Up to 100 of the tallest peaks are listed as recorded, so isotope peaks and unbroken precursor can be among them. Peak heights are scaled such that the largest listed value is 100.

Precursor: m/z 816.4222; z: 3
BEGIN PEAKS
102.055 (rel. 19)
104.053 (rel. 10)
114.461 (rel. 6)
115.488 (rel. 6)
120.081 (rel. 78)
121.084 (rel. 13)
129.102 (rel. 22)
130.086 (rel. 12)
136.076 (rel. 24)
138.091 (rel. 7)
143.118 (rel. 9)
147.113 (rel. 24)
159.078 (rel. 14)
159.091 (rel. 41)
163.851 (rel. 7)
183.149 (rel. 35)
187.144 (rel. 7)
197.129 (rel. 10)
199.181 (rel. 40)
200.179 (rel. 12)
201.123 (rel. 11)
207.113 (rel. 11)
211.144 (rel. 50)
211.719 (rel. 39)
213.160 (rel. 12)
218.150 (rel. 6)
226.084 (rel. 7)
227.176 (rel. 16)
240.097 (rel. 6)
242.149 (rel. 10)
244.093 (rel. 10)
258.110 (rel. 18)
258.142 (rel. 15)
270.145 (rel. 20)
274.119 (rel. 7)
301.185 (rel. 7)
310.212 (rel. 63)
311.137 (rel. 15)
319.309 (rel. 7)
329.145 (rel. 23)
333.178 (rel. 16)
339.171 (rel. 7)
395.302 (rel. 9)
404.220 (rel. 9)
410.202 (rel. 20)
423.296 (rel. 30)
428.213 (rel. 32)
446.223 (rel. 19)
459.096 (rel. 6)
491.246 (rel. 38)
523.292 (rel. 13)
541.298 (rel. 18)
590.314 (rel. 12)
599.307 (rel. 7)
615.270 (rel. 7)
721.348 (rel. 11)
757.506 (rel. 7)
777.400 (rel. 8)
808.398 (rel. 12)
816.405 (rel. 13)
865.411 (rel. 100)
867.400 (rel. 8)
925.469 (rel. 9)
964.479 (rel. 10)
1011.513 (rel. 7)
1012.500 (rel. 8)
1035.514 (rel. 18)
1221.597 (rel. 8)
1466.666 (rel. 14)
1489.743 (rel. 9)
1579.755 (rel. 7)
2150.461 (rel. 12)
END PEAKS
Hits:
1. ASSTVIPIVIMNGEAVGSMVSAGEK: 99%
Modifications: none; Precursor error: +0.0 ppm; Matched intensity: 46%; Backbone bonds with an ion: 15 of 24
Matched peaks:
* 102.055 = Imm-E
* 104.053 = Imm-M
* 129.102 = y1-H2O
* 130.086 = y1-NH3
* 147.113 = y1
* 159.078 = b2
* 240.097 = GEA-H2O internal
* 258.110 = GEA internal
* 258.142 = y2-H2O
* 310.212 = VIP internal
* 329.145 = b4-H2O
* 333.178 = y3
* 404.220 = y4
* 423.296 = VIPI internal
* 428.213 = b5-H2O
* 446.223 = b5
* 491.246 = y5
* 541.298 = b6-H2O
* 590.314 = y6
* 721.348 = y7
* 808.398 = y8
* 865.411 = y9
* 964.479 = y10
* 1035.514 = y11
* 1221.597 = y13
* 1466.666 = y15
* 1579.755 = y16

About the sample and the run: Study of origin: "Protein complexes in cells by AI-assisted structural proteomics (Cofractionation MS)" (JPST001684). Taxonomy: Bacillus subtilis subsp. subtilis str. 168. Experimental condition: strain: 168. Enzyme used for proteolysis: trypsin. Spectra were acquired on Q Exactive.